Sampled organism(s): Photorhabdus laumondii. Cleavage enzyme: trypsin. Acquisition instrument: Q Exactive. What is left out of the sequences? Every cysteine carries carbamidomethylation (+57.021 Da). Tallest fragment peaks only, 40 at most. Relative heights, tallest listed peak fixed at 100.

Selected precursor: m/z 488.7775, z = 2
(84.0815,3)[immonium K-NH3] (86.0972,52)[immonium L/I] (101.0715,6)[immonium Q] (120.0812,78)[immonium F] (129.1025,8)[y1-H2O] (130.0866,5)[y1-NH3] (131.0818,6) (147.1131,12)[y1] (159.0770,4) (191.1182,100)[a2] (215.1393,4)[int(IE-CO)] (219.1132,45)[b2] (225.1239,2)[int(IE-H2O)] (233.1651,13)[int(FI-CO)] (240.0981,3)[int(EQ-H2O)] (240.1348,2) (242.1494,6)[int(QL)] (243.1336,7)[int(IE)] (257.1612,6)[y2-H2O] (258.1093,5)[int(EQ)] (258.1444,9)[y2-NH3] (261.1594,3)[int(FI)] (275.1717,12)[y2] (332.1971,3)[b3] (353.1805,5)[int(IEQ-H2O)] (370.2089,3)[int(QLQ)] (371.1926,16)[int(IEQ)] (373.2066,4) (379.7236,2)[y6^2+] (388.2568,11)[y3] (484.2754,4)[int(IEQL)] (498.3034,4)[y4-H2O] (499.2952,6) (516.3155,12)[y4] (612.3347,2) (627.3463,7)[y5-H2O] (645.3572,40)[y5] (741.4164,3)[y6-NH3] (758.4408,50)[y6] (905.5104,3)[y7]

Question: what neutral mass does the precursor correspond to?
The neutral mass is 975.540 Da, from (m/z − 1.00728) × 2.

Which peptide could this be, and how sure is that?
1) AFIEQLQK, secure, 99%

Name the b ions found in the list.
b2 and b3.